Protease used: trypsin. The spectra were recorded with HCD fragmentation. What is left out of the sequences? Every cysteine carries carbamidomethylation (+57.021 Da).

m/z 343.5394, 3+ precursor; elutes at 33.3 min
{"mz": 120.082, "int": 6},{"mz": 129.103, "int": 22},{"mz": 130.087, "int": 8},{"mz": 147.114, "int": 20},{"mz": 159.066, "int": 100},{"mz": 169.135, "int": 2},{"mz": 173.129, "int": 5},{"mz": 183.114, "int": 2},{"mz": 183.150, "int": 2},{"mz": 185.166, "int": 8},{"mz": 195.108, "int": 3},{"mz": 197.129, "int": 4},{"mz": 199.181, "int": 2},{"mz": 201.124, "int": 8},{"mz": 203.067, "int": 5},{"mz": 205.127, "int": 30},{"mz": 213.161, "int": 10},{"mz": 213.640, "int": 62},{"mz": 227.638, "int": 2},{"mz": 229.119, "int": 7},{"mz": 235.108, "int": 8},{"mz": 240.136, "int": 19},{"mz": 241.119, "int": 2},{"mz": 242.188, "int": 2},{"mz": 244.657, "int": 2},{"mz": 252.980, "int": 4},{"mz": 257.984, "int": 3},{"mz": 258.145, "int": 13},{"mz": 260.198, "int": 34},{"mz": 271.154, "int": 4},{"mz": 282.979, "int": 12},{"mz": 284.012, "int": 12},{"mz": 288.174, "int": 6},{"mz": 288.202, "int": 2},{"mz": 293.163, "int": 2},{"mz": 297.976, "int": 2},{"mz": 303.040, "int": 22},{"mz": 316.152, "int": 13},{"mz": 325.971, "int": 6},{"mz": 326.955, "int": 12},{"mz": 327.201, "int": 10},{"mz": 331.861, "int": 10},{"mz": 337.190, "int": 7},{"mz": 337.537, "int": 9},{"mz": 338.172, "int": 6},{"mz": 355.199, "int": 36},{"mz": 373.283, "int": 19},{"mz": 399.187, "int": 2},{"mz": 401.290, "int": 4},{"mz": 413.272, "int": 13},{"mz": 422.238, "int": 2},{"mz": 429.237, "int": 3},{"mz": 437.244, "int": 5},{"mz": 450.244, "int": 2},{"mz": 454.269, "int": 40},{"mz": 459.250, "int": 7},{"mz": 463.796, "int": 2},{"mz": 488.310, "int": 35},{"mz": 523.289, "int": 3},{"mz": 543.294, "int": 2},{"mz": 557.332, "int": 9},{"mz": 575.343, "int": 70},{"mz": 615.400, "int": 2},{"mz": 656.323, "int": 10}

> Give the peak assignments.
{"147.114": "y(1)", "260.198": "y(2)", "373.283": "y(3)", "488.310": "y(4)", "244.657": "y(4)^2", "575.343": "y(5)", "288.174": "y(5)^2", "258.145": "b(2)", "355.199": "b(3)", "454.269": "b(4)", "227.638": "b(4)^2", "271.154": "b(5)^2", "656.323": "b(6)", "129.103": "y(1)-18", "130.087": "y(1)-17", "242.188": "y(2)-18", "557.332": "y(5)-18", "240.136": "b(2)-18", "241.119": "b(2)-17", "337.190": "b(3)-18", "338.172": "b(3)-17", "437.244": "b(4)-17", "523.289": "b(5)-18", "327.201": "a(3)", "337.537": "prec-18^3", "169.135": "int. PV-28", "197.129": "int. PV", "201.124": "int. DI-28", "203.067": "int. SD", "229.119": "int. DI", "316.152": "int. SDI", "399.187": "int. PVSD", "429.237": "int. SDIL"}

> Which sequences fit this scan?
1) KEPVSDILK (prob. 99%)

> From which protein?
Ectonucleotide pyrophosphatase/phosphodiesterase family member 1 (ENPP1, P22413), residues 905 to 913.

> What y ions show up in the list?
y1, y2, y3, y4 and y5.